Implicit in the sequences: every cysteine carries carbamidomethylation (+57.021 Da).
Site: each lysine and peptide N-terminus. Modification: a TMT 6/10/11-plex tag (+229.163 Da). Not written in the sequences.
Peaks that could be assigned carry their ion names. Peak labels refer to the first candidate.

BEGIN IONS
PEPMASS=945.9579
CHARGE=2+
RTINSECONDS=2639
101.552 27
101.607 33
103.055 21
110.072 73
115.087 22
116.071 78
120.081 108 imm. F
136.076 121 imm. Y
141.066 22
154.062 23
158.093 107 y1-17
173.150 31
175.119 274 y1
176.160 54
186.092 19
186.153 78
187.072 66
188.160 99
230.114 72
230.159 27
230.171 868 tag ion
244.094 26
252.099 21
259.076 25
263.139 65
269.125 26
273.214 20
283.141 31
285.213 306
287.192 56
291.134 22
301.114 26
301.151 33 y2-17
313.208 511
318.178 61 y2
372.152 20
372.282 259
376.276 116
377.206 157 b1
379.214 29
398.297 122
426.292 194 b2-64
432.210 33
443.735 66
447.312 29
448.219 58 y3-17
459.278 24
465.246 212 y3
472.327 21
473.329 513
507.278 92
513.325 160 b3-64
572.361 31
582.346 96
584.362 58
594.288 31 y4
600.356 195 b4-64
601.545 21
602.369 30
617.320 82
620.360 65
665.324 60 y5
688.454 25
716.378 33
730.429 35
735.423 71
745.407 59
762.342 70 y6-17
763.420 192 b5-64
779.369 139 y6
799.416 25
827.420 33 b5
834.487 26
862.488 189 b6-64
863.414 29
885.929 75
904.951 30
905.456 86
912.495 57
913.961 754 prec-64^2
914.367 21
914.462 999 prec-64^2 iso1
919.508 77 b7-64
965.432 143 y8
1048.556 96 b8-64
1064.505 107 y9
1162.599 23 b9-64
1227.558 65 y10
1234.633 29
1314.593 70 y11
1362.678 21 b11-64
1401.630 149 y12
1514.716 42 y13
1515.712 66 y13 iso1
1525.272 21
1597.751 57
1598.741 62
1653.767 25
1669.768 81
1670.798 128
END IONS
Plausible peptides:
* M[+15.9949]ISSYVGENAEFE[+14.0157]R (prob. 0.90)
PTMs: oxidation on M1 and methylation on E13
Molecular formula: C79[13C]4H128N19[15N]O28S
Precursor error: -1.0 ppm
Intensity explained: 56%
Bond coverage: 12 of 13
Species: Mus musculus
Neutral mass: 1889.901 Da
Residues whose order the peaks leave open: G7-E8

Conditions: The analysed material came from Mus musculus. Experimental condition: strain: C57BL/6 background; material: tibialis anterior muscle; health: mixed: healthy and Duchenne muscular dystrophy models; time: 80 weeks of age; multiplexed genotypes: wild type, mdx, mdx52 (3 mice each); fraction: IEF fraction 53. Protease: trypsin. Acquisition: HCD on Q Exactive.